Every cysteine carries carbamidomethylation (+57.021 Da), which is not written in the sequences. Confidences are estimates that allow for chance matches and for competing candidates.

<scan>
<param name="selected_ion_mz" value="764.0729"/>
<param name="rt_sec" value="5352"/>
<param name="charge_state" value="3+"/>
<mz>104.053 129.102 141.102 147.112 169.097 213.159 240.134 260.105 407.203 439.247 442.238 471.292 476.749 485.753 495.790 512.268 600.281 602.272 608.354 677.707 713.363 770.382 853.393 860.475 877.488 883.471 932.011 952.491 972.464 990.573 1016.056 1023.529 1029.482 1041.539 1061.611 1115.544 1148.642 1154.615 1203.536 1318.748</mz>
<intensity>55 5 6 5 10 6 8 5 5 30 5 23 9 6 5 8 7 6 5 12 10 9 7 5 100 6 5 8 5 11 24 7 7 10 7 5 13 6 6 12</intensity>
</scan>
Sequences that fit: {"AGMPAGCTLLGLSALPTAHPLNK": 0.99}
Calculated monoisotopic mass: 2289.1973 Da
Error: -0.2 ppm
Cleavages seen: 11 of 22
Measured neutral mass: 2289.197 Da
Order taken from the database: A1-M3, P4-A5, G6-L10, P16-A18, P20-N22
Fragment annotation: 104.053 is Imm-M, 129.102 is y1-H2O, 141.102 is PA-CO internal, 147.112 is y1, 169.097 is PA internal, 260.105 is b3, 407.203 is PTAH internal, 439.247 is y8++, 471.292 is y4, 495.790 is y9++, 600.281 is PAGCTL internal, 608.354 is y5, 677.707 is y20+++, 877.488 is y8, 932.011 is y18++, 972.464 is b10, 990.573 is y9, 1016.056 is y20++, 1029.482 is b11, 1061.611 is y10, 1148.642 is y11, 1318.748 is y13

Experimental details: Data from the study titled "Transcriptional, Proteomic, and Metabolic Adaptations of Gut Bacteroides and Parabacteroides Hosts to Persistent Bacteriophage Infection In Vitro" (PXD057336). Protein cleavage by trypsin. Instrument used: Orbitrap Exploris 480. Fragmentation used: HCD.